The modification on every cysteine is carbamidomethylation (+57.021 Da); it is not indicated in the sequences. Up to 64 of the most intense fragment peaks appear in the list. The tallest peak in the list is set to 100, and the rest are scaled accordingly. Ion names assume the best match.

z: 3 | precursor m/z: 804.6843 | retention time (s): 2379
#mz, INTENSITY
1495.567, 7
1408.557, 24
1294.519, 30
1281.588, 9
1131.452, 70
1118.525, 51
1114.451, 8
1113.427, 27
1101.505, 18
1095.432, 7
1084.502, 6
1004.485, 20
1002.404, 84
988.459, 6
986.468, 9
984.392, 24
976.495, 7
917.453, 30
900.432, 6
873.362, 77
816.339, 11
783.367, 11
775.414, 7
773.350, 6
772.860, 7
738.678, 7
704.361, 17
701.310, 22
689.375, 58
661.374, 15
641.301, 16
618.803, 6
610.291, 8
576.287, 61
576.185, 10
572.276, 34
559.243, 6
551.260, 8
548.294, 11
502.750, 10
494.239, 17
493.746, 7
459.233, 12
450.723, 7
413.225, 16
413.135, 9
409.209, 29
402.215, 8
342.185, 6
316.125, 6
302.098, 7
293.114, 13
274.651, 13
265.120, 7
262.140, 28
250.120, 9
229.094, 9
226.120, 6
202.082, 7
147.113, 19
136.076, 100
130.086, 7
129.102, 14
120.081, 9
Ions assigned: [(147.113, "y1 +K"), (262.140, "y2 +D"), (409.209, "y3 +F"), (572.276, "y4 +Y"), (701.310, "y5 +E"), (816.339, "y6 +D"), (873.362, "y7 +G"), (1002.404, "y8 +E"), (1131.452, "y9 +E"), (1294.519, "y10 +Y"), (1408.557, "y11 +N"), (1495.567, "y12 +S"), (342.185, "b3 +ARN"), (413.225, "b4 +A"), (576.287, "b5 +Y"), (689.375, "b6 +L"), (402.215, "b7++ +N"), (917.453, "b8 +N"), (459.233, "b8++"), (1004.485, "b9 +S"), (502.750, "b9++"), (1118.525, "b10 +N"), (1281.588, "b11 +Y"), (641.301, "b11++"), (129.102, "y1-H2O"), (130.086, "y1-NH3"), (984.392, "y8-H2O"), (1113.427, "y9-H2O"), (900.432, "b8-NH3"), (450.723, "b8-NH3++"), (986.468, "b9-H2O"), (493.746, "b9-H2O++"), (494.239, "b9-NH3++"), (1101.505, "b10-NH3"), (551.260, "b10-NH3++"), (548.294, "a5"), (661.374, "a6"), (976.495, "a9"), (202.082, "int NS"), (229.094, "int NN"), (265.120, "int YE-CO"), (293.114, "int YE"), (302.098, "int EGD"), (316.125, "int NNS"), (120.081, "immonium F"), (136.076, "immonium Y")]
Best candidate: ARNAYLNNSNYEEGDEYFDK
Confidence: firm
PTMs: none | Formula: C104H146N28O39 | Precursor error: +0.4 ppm | Explained intensity: 88% | Bonds covered: 17 of 19 | Order not fixed by the main ion series: A1-N3

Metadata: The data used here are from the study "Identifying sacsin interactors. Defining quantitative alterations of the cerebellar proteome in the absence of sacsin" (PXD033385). The study covers Homo sapiens and Mus musculus. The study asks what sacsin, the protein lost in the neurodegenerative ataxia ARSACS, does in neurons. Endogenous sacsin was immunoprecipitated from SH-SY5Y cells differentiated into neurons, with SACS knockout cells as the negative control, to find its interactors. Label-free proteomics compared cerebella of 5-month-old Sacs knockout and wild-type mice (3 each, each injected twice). Experimental condition: strain: C57BL/6; material: cerebellum; genotype: Sacs knockout; extract: whole tissue lysate (8 M urea); method: Orbitrap Exploris 480. The peptides result from digestion with trypsin. The technique used to fragment the peptides was HCD.